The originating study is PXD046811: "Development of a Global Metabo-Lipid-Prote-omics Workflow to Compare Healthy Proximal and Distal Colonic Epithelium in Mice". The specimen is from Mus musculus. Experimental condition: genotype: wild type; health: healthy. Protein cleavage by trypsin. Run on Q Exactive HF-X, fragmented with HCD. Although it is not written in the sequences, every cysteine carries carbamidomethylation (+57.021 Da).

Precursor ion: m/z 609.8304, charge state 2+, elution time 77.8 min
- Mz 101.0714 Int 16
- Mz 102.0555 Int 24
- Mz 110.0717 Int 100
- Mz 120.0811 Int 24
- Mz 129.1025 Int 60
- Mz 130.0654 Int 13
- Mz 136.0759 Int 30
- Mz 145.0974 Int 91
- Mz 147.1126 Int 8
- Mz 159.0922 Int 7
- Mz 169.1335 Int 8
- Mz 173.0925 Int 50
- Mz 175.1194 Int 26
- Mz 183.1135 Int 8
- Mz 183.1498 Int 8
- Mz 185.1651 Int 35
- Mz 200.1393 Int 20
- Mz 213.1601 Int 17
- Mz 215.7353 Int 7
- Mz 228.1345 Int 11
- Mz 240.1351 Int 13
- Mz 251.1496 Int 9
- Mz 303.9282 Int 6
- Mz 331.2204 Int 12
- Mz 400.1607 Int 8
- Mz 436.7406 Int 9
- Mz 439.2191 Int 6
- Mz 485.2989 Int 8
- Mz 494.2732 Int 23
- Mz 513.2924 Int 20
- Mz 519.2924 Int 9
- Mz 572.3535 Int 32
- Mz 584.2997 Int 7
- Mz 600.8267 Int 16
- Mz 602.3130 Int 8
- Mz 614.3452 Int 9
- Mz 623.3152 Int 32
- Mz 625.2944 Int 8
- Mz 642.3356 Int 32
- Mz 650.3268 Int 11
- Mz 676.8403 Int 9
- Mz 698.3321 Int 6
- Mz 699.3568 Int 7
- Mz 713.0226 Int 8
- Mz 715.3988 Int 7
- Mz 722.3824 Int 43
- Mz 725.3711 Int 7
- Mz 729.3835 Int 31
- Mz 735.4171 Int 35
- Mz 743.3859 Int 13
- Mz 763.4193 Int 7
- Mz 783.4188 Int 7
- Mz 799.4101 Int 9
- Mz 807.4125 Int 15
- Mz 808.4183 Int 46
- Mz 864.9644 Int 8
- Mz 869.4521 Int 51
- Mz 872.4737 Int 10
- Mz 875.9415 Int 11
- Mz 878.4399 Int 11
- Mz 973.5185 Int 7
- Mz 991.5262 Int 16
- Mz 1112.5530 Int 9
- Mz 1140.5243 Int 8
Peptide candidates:
- QVLDLMTTAAR (0.90)
PTMs: none
Formula: C51H91N15O17S
Precursor error: +2.0 ppm
Bonds covered: 7 of 10
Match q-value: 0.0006
Species: Mus musculus
Interpreted peaks: 175.1194 y(1)+, 200.1393 a(2)+, 101.0714 a(1)+, 991.5262 y(9)+, 600.8267 precursor-H2O++, 228.1345 b(2)+, 650.3268 y(6)+, 878.4399 y(8)+, 519.2924 y(5)+, 783.4188 b(7)-H2O+, 763.4193 y(7)+, 973.5185 b(9)+, 439.2191 b(4)-NH3+
Probably co-isolated: RLGWETPLHFDHSTYTETHYGQVLR [z=5] - 513.2924 b(4)+, 572.3535 y(5)+, 642.3356 b(5)+, 735.4171 y(6)+, 743.3859 b(6)+, 872.4737 y(7)+